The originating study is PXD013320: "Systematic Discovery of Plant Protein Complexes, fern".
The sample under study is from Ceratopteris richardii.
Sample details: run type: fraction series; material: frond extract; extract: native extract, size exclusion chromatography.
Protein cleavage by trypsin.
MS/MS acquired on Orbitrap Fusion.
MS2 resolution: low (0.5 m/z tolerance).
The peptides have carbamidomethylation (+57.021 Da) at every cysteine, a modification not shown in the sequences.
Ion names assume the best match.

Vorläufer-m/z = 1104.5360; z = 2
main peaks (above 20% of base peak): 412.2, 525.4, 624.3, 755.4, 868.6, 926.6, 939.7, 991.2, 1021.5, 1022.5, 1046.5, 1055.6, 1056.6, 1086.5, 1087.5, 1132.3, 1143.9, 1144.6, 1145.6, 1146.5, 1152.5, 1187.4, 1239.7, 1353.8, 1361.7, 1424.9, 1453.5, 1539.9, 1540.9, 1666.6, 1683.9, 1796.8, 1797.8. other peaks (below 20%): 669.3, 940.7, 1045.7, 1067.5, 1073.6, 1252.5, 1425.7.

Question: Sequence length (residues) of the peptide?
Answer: Peptide length = 20 residues.

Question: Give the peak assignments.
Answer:
412.2: y4
525.4: y5
624.3: y6
755.4: y7
868.6: y8
939.7: y9
1152.5: y11
1239.7: y12
1353.8: y13
1424.9: y14
1539.9: y15
669.3: b5
1453.5: b13
1683.9: b15
1796.8: b16
1252.5: b11-NH3
1666.6: b15-NH3
940.7: y9+i
1425.7: y14+i
1540.9: y15+i
1797.8: b16+i

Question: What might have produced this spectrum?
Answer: YEDNFDANSNVAIMVLPAPK
ID confidence: very high

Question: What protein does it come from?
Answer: 23 kDa subunit of oxygen evolving system of photosystem II (KP509_04G078400, A0A8T2UUK2), residues 134 to 153.

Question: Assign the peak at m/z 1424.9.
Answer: That's y14 at m/z 1424.9, in other words the last 14 residues (ANSNVAIMVLPAPK), charge 1+.

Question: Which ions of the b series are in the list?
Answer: b5, b13, b15 and b16.